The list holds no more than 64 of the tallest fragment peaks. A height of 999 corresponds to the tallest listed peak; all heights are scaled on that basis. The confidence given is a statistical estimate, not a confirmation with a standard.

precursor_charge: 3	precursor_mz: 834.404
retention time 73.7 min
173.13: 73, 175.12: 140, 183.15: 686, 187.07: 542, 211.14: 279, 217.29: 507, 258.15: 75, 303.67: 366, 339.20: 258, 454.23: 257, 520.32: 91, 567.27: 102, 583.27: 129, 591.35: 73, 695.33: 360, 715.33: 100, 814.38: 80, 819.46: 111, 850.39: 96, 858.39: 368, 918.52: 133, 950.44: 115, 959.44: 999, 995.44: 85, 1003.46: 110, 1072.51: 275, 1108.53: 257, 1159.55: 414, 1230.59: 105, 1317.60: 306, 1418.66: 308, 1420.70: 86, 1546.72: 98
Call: EGVPIQDESKTSASITYQNMFR
Estimated confidence: firm, 99%
PTMs: none | Elemental formula: C107H169N29O38S | Calculated mass: 2500.1904 Da | Bonds covered: 12 of 21 | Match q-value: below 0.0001 | From protein: Protein translocase subunit SecA (secA, Q8DSF0) | Taxon: Streptococcus mutans | Measured neutral mass: 2500.190 Da | Residues the ladder does not order: E1-G2, P4-I5, Q6-K10, T11-S12, N19-F21
Fragment matches: 175.12 y1 | 567.27 y4 | 695.33 y5 | 858.39 y6 | 959.44 y7 | 1072.51 y8 | 1159.55 y9 | 1230.59 y10 | 1418.66 y12 | 1003.46 y17(2+) | 1108.53 y19(2+) | 187.07 b2 | 715.33 b14(2+) | 850.39 b8-H2O | 258.15 a3 | 183.15 internal PI-CO | 211.14 internal PI | 339.20 internal PIQ | 454.23 internal PIQD | 583.27 internal PIQDE

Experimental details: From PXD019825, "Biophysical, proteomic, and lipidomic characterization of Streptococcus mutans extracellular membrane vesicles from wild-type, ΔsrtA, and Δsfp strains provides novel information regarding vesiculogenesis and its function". The sample derives from Streptococcus mutans serotype C. Sample conditions: material: cytoplasmic membrane; medium: Terleckyj defined medium; genotype: wild type. Digestion of the proteins employed trypsin. Run on Q Exactive HF.